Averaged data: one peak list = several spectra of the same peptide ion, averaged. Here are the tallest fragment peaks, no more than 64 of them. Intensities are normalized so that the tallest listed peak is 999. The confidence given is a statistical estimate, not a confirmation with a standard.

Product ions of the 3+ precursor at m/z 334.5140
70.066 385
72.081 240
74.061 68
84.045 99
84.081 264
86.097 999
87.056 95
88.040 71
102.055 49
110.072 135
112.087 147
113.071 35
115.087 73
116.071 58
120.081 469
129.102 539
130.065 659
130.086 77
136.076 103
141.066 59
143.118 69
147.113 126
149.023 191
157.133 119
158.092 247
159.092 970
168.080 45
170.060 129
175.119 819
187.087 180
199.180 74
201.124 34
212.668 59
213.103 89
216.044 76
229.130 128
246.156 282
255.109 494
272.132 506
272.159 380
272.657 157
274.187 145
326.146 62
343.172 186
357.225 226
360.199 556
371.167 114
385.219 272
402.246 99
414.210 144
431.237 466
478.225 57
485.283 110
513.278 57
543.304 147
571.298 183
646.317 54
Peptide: DRLWANAR
Conf.: 99%
Formula: C43H68N16O12
Calculated monoisotopic mass: 1000.5203 Da
Explained intensity: 55%
Taxon: Escherichia coli
Order not shown by the fragments: D1-R2
Annotated peaks: 86.097 (Imm-L/I); 159.092 (Imm-W); 175.119 (y1); 360.199 (y3); 272.132 (b2); 255.109 (b2-NH3); 431.237 (y4); 246.156 (y2); 385.219 (b3); 158.092 (y1-NH3); 357.225 (a3); 343.172 (y3-NH3); 571.298 (b4); 112.087 (Imm-R-NH3); 543.304 (a4); 414.210 (b7^2); 229.130 (y2-NH3); 87.056 (Imm-N); 88.040 (a1)

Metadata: Species: Escherichia coli. Precursors were fragmented using HCD.